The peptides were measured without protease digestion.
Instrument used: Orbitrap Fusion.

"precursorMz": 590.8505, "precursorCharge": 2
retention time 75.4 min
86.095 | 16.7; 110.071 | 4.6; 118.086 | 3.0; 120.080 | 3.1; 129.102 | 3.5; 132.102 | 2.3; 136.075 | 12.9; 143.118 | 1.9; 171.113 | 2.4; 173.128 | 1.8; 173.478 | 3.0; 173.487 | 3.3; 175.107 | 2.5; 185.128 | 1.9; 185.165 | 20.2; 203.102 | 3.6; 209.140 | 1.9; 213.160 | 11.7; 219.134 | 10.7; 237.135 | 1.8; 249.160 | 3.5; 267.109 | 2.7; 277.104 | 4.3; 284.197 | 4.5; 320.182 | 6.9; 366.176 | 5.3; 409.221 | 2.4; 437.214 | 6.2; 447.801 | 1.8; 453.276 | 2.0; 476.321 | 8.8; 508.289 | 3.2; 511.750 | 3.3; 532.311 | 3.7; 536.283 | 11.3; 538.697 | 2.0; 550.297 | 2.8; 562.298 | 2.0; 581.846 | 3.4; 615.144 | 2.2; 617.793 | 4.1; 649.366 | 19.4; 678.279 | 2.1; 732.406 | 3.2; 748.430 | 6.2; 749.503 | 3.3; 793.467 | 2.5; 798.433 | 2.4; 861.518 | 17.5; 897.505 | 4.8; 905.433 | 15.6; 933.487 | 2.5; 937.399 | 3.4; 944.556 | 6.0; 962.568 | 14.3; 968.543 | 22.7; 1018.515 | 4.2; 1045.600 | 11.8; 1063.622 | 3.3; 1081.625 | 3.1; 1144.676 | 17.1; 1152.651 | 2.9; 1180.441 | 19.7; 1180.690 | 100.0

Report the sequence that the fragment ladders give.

Precursor m/z = 590.8505, charge = 2+, neutral mass = 1179.686 Da.

Beginning at water plus a proton (19.018), read the y ions from the C-terminus:
y1 118.086: +99.068 = V
y2 219.134: +101.048 = T
y3 320.182: +101.048 = T
y? 798.433: +478.251 = an unread stretch
y? 897.505: +99.072 = V
y? 968.543: +71.038 = A
y? 1081.625: +113.082 = L/I
From the final y ion to the whole peptide (MH+): 99.07 = V

From the N-terminus, the b series, with one proton (1.007) as its origin:
b2 213.160: +212.153 = a gap that fits L/I + V (order open)
b3 284.197: +71.037 = A
b? 649.366: +365.169 = an unread stretch
b? 748.430: +99.064 = V
b? 861.518: +113.088 = L/I
b? 962.568: +101.050 = T
b? 1063.622: +101.054 = T
End of the b ladder to MH+ - H2O: 99.06 = V

b 649.366 plus y 798.433 differs from the neutral mass plus two protons by 266.10 = a gap that fits E + H (order open)

Result: VLAV[266.10]VLTTV, incomplete where a mass is shown. Each L may be isoleucine.

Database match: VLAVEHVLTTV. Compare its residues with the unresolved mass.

266.10: EH, 266.102 by calculation
Total: 1179.686 Da calculated, 1179.686 Da from the precursor.

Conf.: 99%
Fragment ions:
prec: 1180.690
y9: 968.543
a2: 185.165
b6: 649.366
b8: 861.518
Imm-L/I: 86.095
b9: 962.568
b10-H2O: 1045.600
b2: 213.160
y2: 219.134
y3: 320.182
internal AVEH: 437.214
b7: 748.430
b9-H2O: 944.556
internal VEH: 366.176
y8: 897.505
Imm-H: 110.071
b3: 284.197
b10^2+: 532.311
internal TT: 203.102
prec-H2O^2+: 581.846
b10: 1063.622
y10: 1081.625
y1: 118.086
internal EH: 267.109
internal TT-CO: 175.107
internal AV: 171.113
y7: 798.433
internal LA: 185.128
internal HV-CO: 209.140
internal AV-CO: 143.118
internal HV: 237.135